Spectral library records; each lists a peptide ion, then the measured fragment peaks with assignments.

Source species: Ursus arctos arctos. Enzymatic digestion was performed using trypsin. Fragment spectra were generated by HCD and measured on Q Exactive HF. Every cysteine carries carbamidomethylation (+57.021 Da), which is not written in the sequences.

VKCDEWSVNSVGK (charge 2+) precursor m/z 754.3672
129.103 = 100 (y(1)-H2O)
130.087 = 3 (y(1)-NH3)
133.044 = 2 (immonium C(cam))
147.113 = 5 (y(1))
159.092 = 3 (immonium W)
183.150 = 3
186.125 = 5 (y(2)-H2O)
187.108 = 2 (y(2)-NH3)
202.083 = 2 (NS internal)
204.135 = 25 (y(2))
211.145 = 2 (b(2)-NH3)
228.171 = 14 (b(2))
276.066 = 4 (CD internal)
279.183 = 2
283.142 = 2 (SVN-H2O internal)
301.152 = 2 (SVN internal)
303.204 = 7 (y(3))
317.129 = 5
370.173 = 2
388.203 = 9 (b(3))
390.236 = 9 (y(4))
404.163 = 2 (KCD internal)
405.109 = 10 (CDE internal)
432.156 = 2
451.233 = 1
469.242 = 3
487.254 = 4 (y(5)-NH3)
500.181 = 1
503.230 = 3 (b(4))
504.280 = 15 (y(5))
515.189 = 1
533.205 = 2 (KCDE internal)
561.203 = 2
563.190 = 2
573.198 = 2
591.189 = 4 (CDEW internal)
599.248 = 2
603.353 = 7 (y(6))
632.276 = 3 (b(5))
660.209 = 2
678.219 = 2
690.381 = 17 (y(7))
696.322 = 3 (y(12)-NH3++)
704.833 = 15 (y(12)++)
719.286 = 2
745.861 = 1 (precursor-NH3++)
759.280 = 3
777.290 = 1
790.362 = 1 (a(6))
818.352 = 4 (b(6))
876.461 = 14 (y(8))
887.378 = 1 (b(7)-H2O)
905.386 = 4 (b(7))
960.355 = 1
987.484 = 2
1004.457 = 3 (b(8))
1005.501 = 9 (y(9))
1118.499 = 2 (b(9))
1120.531 = 11 (y(10))
1187.521 = 2 (b(10)-H2O)
1205.526 = 3 (b(10))
1262.555 = 2 (y(11)-H2O)
1263.538 = 5 (y(11)-NH3)
1280.563 = 30 (y(11))
Probability: 99%